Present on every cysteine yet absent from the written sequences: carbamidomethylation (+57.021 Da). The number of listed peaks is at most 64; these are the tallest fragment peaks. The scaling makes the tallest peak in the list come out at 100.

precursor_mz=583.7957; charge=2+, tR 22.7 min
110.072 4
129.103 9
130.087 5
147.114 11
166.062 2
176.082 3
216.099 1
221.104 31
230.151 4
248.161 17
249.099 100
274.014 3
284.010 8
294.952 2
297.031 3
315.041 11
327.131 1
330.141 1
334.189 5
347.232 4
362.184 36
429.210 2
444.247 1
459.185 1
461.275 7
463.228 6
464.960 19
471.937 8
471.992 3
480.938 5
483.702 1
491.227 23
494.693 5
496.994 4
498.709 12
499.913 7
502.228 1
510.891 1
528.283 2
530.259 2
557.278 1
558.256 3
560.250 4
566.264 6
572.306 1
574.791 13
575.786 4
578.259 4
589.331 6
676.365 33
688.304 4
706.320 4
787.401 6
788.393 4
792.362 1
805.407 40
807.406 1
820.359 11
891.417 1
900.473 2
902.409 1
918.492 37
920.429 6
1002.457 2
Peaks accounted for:
- 147.114: y1
- 248.161: y2
- 347.232: y3
- 461.275: y4
- 589.331: y5
- 676.365: y6
- 805.407: y7
- 918.492: y8
- 528.283: y9²⁺
- 249.099: b2
- 362.184: b3
- 491.227: b4
- 578.259: b5
- 706.320: b6
- 820.359: b7
- 129.103: y1-H2O
- 130.087: y1-NH3
- 230.151: y2-H2O
- 444.247: y4-NH3
- 572.306: y5-NH3
- 787.401: y7-H2O
- 560.250: b5-H2O
- 688.304: b6-H2O
- 902.409: b8-NH3
- 502.228: b9-NH3²⁺
- 221.104: a2
- 334.189: a3
- 463.228: a4
- 792.362: a7
- 574.791: p-H2O²⁺
- 216.099: internal SQ
- 330.141: internal SQN
- 429.210: internal SQNV
- 459.185: internal ESQN
- 110.072: imm. H
Putative peptide: (pyro)-QHLESQNVTK
Posterior probability: 99%
Bonds covered: 9 of 9
Protein's organism: Homo sapiens
Precursor neutral mass: 1165.577 Da
Residues whose order the peaks leave open: none

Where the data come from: In terms of species, the sample is from Homo sapiens. Dissociation method: HCD.